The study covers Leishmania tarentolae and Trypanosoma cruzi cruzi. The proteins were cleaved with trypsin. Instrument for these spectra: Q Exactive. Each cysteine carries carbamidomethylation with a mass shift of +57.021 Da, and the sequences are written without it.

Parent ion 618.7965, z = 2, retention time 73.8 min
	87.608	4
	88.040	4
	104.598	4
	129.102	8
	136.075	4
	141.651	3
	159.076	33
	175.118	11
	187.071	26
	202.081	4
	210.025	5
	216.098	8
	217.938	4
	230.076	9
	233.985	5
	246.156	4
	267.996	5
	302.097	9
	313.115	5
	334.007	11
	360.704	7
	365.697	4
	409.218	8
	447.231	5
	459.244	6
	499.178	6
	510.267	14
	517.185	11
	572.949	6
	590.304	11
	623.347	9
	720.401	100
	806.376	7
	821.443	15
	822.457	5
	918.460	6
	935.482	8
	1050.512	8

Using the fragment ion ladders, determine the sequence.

The precursor has m/z 618.7965 and charge 2+, which gives a neutral mass of 1235.578 Da.

From a start of water plus a proton (19.018), the y ions read from the C-terminal end:
y1 175.118: +156.100 = R
y2 246.156: +71.038 = A
y3 409.218: +163.062 = Y
y4 510.267: +101.049 = T
y5 623.347: +113.080 = L/I
y6 720.401: +97.054 = P
y7 821.443: +101.042 = T
y8 935.482: +114.039 = N
y9 1050.512: +115.030 = D
From the final y ion to the full peptide (MH+): 186.07 = a gap (could be W, or A + D, or E + G, in either order)

Series: b; read from: N-terminus; start: a proton (1.007):
b ion 187.071: +186.064 = a gap (could be W, or A + D, or E + G, in either order)
b ion 302.097: +115.026 = D
b ion 517.185: +215.088 = a gap (could be N + T, or Q + S, in either order)

Reading, N- to C-terminus: [186.064 Da]DNTPLTYAR (unresolved stretches are given as masses). Leu and Ile weigh the same, so both are written L.

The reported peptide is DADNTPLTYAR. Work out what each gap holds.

The gap of 186.064 is DA, calculated 186.064.
The whole peptide comes to 1235.578 Da, against 1235.578 measured.

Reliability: 99%
Annotation: 175.118 y1, 246.156 y2, 409.218 y3, 510.267 y4, 623.347 y5, 720.401 y6, 360.704 y6^2+, 821.443 y7, 935.482 y8, 1050.512 y9, 187.071 b2, 302.097 b3, 517.185 b5, 918.460 y8-NH3, 459.244 y8-H2O^2+, 499.178 b5-H2O, 88.040 a1, 159.076 a2, 202.081 int. DN-CO, 216.098 int. NT, 230.076 int. DN, 136.075 immonium Y